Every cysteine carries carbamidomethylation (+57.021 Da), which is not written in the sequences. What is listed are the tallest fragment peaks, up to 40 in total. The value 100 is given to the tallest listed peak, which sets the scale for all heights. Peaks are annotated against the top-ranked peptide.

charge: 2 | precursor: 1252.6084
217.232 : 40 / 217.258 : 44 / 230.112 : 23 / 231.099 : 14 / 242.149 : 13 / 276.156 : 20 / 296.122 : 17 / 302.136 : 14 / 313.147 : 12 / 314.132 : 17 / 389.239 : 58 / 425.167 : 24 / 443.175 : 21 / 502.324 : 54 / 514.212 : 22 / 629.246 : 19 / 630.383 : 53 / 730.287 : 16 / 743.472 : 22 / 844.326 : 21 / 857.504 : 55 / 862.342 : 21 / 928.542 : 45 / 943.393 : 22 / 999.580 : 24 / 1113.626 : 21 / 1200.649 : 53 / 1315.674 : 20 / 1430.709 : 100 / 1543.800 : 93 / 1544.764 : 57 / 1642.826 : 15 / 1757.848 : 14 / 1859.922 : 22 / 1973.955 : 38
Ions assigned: y2 (276.156) | y3 (389.239) | y4 (502.324) | y5 (630.383) | y6 (743.472) | y7 (857.504) | y8 (928.542) | y9 (999.580) | y10 (1113.626) | y11 (1200.649) | y12 (1315.674) | y13 (1430.709) | y14 (1543.800) | y18 (1973.955) | b2 (230.112) | b8 (862.342) | b3-H2O (313.147) | b3-NH3 (314.132) | b4-NH3 (443.175) | b5-NH3 (514.212) | b6-NH3 (629.246) | b7-NH3 (730.287) | b8-H2O (844.326) | b9-H2O (943.393) | internal TE (231.099) | internal LQ (242.149) | internal TEA (302.136)
Best match: QTTEADTDVIDDSNAANLQILEK, 0.99
PTMs: none; Molecular formula: C103H170N28O44; Theoretical neutral mass: 2503.1926 Da; Cleavages seen: 16 of 22; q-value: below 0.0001; Species: Streptococcus mutans; Stretches of unproven order: Q1-T2, T3-A5, D6-D8, E22-K23

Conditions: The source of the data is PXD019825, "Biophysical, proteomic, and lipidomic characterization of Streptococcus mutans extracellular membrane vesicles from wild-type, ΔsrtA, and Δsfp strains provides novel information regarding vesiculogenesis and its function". The sample was obtained from Streptococcus mutans serotype C. The sample: material: cytoplasmic membrane; medium: Terleckyj defined medium; genotype: srtA deletion. Peptides were produced with trypsin as the protease. Measured on Q Exactive HF.